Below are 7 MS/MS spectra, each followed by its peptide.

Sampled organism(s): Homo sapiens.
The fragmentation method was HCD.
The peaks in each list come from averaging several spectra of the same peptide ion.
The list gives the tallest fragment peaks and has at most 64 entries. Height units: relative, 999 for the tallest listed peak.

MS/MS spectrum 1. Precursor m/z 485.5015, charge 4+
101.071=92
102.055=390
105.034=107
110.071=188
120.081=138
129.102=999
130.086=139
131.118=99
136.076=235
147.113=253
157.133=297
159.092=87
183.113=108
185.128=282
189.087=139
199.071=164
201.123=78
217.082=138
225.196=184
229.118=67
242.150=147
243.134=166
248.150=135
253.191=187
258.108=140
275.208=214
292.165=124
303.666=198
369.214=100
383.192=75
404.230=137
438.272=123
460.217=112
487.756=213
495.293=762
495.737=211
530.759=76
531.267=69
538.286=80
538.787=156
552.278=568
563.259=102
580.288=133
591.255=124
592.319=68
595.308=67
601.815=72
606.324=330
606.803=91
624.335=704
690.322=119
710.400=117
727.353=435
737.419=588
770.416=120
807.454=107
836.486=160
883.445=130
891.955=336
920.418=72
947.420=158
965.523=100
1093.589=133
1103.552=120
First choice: LESELC(+57.02)SLQAALEGYKK
Confidence in the match: 90%
PTMs: carbamidomethylation on C6
Calculated monoisotopic mass: 1937.9768 Da
Protein match: Keratin, type II cuticular Hb2 (KRT82, Q9NSB4)
Protein positions: 190-206
Order not shown by the fragments: L1-E2, S3-A11
Peak annotations:
129.102	y1-H2O
495.293	y4
624.335	y5
737.419	y6
102.055	imm(E)
606.324	y5-H2O
147.113	y1
136.076	imm(Y)
275.208	y2
303.666	y5-H2O^2
243.134	b2
130.086	y1-NH3
248.150	y4^2
438.272	y3
369.214	y6^2
101.071	imm(Q)

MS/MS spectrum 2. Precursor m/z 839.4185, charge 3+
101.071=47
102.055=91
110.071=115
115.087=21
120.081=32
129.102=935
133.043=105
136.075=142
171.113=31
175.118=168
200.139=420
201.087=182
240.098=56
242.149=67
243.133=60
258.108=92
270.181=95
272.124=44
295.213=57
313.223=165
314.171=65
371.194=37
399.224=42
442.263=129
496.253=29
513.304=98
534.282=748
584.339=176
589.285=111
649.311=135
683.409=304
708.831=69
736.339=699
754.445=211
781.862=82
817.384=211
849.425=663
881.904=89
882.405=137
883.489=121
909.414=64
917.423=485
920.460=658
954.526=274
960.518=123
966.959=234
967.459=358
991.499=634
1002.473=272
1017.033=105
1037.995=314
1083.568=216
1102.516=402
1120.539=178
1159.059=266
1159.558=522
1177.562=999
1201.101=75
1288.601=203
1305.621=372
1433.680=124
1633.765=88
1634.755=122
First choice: AKLEAAVAEAEQQGEAALSDARC(+57.02)K
Confidence in the match: 99%
PTMs: carbamidomethylation on C23
Calculated monoisotopic mass: 2515.2337 Da
Protein match: Keratin, type II cuticular Hb5 (KRT85, P78386)
Protein positions: 361-384
Order not shown by the fragments: A1-K2, A21-K24
Peak annotations:
1177.562	y11
129.102	y1-H2O
534.282	y4
736.339	y6
849.425	y7
920.460	y8
991.499	y9
1159.558	y11-H2O
917.423	y17^2
200.139	b2
1102.516	y21^2
1305.621	y12
967.459	y18^2 isotope
1037.995	y20^2
683.409	b7
954.526	b10
1002.473	y19^2
1159.059	y22^2
966.959	y18^2
1083.568	b11
817.384	y15^2
754.445	b8
1288.601	y12-NH3
201.087	int(EA)
1120.539	y10
584.339	b6
313.223	b3
882.405	y16^2 isotope
649.311	y5
442.263	b4
1433.680	y13
1634.755	y15 isotope
883.489	b9
589.285	y11^2
133.043	imm(C(cam))
513.304	b5
258.108	int(EQ)
102.055	imm(E)
881.904	y16^2
1633.765	y15
781.862	y14^2
708.831	y13-NH3^2
242.149	int(AAV)
314.171	int(LEA)
243.133	int(LE)
295.213	b3-H2O
240.098	int(EQ-H2O)
101.071	imm(Q)
272.124	int(EAA)
371.194	int(EAAV)
171.113	int(AV)
496.253	y9^2

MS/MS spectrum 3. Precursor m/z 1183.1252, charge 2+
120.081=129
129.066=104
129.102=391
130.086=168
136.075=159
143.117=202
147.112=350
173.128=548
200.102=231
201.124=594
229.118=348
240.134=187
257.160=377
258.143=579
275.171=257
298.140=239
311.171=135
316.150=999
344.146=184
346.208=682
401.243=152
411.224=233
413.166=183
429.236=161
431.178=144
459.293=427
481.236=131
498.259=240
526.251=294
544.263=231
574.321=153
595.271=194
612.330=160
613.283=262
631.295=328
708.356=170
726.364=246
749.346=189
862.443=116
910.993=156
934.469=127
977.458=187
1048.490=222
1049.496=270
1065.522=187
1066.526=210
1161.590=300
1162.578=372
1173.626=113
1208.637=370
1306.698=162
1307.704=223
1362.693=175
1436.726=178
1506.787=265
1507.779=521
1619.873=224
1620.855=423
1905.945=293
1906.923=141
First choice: KEM(+15.99)ELVLSELEAAQRYLAQK
Confidence in the match: 90%
PTMs: oxidation on M3
Calculated monoisotopic mass: 2364.2359 Da
Protein match: Protein phosphatase 1 regulatory subunit 36 (PPP1R36, Q96LQ0)
Protein positions: 184-203
Order not shown by the fragments: K1-E2, M3-V6, S8-Y16
Peak annotations:
346.208	y3
258.143	b2
459.293	y4
1620.855	y14 isotope
129.102	y1-H2O
257.160	y2-H2O
147.112	y1
1506.787	y13
275.171	y2
1619.873	y14
240.134	b2-H2O
130.086	y1-NH3
429.236	int(VLSE)
136.075	imm(Y)

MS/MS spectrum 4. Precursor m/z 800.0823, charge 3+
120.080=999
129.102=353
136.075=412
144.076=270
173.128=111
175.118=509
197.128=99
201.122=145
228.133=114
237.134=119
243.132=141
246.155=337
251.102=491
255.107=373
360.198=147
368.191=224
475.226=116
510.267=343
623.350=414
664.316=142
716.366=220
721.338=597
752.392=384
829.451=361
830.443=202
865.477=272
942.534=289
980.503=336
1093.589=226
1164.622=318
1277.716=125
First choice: EYQDLLNVKMALDIEIATYR
Confidence in the match: 90%
PTMs: none
Calculated monoisotopic mass: 2397.2250 Da
Protein match: Vimentin (VIM, P08670)
Protein positions: 382-401
Order not shown by the fragments: E1-M10, A17-Y19
Peak annotations:
175.118	y1
623.350	y5
136.075	imm(Y)
752.392	y6
510.267	y4
980.503	y8
1164.622	y10
865.477	y7
1093.589	y9

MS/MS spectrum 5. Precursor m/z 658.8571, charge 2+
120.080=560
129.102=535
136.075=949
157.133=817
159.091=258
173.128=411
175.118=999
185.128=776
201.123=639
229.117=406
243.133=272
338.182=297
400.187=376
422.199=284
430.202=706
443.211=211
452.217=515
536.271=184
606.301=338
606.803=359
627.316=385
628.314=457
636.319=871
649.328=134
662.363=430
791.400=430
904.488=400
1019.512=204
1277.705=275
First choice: QQRLEPLYNR
Confidence in the match: 99%
PTMs: none
Calculated monoisotopic mass: 1315.6997 Da
Protein match: ATP-dependent RNA helicase DHX8 (DHX8, Q14562)
Protein positions: 1195-1204
Order not shown by the fragments: Q1-R3, P6-L7, Y8-N9
Peak annotations:
175.118	y1
136.075	imm(Y)
452.217	y3
791.400	y6
662.363	y5
904.488	y7

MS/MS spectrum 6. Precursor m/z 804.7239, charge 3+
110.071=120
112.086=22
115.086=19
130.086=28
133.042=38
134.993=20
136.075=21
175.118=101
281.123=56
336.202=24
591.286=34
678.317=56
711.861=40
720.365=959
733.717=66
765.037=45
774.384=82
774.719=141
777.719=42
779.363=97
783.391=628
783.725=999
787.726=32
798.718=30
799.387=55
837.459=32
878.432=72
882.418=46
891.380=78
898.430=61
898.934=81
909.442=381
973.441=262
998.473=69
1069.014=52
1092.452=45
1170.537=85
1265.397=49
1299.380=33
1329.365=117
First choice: M(+15.99)IRAESGPDLRYEVTSGGGGTSR
Confidence in the match: 90%
PTMs: oxidation on M1
Calculated monoisotopic mass: 2411.1499 Da
Protein match: Desmoplakin (DSP, P15924)
Protein positions: 17-39
Order not shown by the fragments: M1-R3, A4-E5, S6-D9, L10-R11, Y12-E13, G17-S22
Peak annotations:
783.725	precursor-CH4SO^3 isotope
720.365	y14^2
783.391	precursor-CH4SO^3
909.442	b9-CH4SO
973.441	b9
175.118	y1
779.363	y9
1170.537	y12
774.384	int(PDLRYE)
898.934	y18^2 isotope
878.432	y10
998.473	y20^2
898.430	y18^2
678.317	y8
591.286	y7
798.718	precursor-H2O^3
112.086	imm(R-NH3)
136.075	imm(Y)

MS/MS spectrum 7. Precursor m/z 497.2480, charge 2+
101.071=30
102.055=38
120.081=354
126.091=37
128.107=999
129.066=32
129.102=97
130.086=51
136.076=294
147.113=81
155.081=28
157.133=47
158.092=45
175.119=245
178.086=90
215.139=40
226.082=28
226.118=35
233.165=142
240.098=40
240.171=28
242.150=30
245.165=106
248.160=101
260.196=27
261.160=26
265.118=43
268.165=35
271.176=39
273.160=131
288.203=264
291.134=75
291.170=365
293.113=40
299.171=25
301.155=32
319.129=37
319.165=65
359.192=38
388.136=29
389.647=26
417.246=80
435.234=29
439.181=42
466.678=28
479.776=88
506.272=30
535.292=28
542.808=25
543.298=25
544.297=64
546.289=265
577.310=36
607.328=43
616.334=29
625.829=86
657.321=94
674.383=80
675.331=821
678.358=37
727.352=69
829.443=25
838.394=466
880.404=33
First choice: (+42.01)-LYEEEIR
Confidence in the match: 85%
Could also be: (+42.01)-LYEEELR [15%]
The sequence fits with Ile and with Leu.
PTMs: acetylation on the N-terminus
Calculated monoisotopic mass: 992.4815 Da
Order not shown by the fragments: none
Peak annotations for the first candidate:
128.107	a1
675.331	y5
838.394	y6
291.170	a2
136.076	imm(Y)
546.289	y4
288.203	y2
175.119	y1
657.321	y5-H2O
417.246	y3
319.165	b2
158.092	y1-NH3
265.118	int(YE-CO)
293.113	int(YE)
271.176	y2-NH3
102.055	imm(E)
301.155	b2-H2O
388.136	int(EEE)